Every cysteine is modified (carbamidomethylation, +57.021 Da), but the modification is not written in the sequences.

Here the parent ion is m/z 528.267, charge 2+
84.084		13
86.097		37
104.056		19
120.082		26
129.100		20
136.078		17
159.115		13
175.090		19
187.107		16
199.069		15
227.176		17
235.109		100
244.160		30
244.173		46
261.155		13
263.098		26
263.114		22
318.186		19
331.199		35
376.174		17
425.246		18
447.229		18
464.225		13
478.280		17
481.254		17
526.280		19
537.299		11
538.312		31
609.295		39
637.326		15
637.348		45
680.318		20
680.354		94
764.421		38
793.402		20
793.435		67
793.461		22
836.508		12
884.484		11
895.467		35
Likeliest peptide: DFLAMFSPK (prob. 0.98)
Chemical formula: C50H74N10O13S
Calculated mass: 1054.5158 Da
Explained intensity: 43%
Bond coverage: 4 of 8
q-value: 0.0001
From protein: Leupaxin (LPXN, O60711)
Residues: 261-269
Observed mass: 1054.519 Da
Annotation:
imm. L/I	86.10
imm. M	104.06
imm. F	120.08
a2	235.11
b2	263.10
y3	331.20
b4	447.23
y5	609.30
y6	680.35
y7	793.44

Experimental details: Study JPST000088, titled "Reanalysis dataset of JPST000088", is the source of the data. Source organism: Homo sapiens. The protease used was trypsin. The measurements were made on TripleTOF 5600.